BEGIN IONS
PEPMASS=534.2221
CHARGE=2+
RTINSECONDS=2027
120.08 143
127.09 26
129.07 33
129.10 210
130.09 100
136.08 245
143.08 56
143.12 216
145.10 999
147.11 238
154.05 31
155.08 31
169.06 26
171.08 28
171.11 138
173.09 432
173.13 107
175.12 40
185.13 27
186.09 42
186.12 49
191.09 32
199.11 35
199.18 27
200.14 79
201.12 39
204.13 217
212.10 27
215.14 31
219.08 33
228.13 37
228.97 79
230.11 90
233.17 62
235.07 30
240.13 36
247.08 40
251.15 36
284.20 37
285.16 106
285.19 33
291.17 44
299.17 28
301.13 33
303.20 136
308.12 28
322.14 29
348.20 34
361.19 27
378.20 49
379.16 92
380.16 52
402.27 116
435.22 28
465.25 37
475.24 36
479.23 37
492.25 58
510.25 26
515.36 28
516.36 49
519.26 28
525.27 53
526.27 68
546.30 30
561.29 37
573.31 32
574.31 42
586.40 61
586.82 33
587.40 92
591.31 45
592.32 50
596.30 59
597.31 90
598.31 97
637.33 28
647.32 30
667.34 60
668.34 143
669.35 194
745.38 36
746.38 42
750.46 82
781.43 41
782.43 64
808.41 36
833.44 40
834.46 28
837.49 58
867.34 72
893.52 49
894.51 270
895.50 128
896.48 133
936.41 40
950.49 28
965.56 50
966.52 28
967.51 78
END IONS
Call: MDEMDDALK
Match probability: 0.90
Modified residues: none
Theoretical neutral mass: 1066.4311 Da
Error: -1.4 ppm
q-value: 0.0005
Precursor neutral mass: 1066.430 Da
Order not shown by the fragments: E3-M4, D5-L8
Ions assigned: y(1) (147.11), y(5) (561.29), y(8) (936.41), b(2) (247.08), y(1)-H2O (129.10), y(1)-NH3 (130.09), a(2) (219.08)
Apparently also in the isolation window: TAGSYAIVVGK, charge 2, m/z 533.30; its peaks: b(2) (173.09), y(2) (204.13), b(3) (230.11), y(3) (303.20), y(4) (402.27), y(5) (515.36), y(6) (586.40)

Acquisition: Conditions of this sample: organism: Metallosphaera javensis; material: whole cells; treatment: none (host monoculture). The proteins were cleaved with trypsin. Acquisition details: instrument Orbitrap Exploris 480, fragmentation HCD.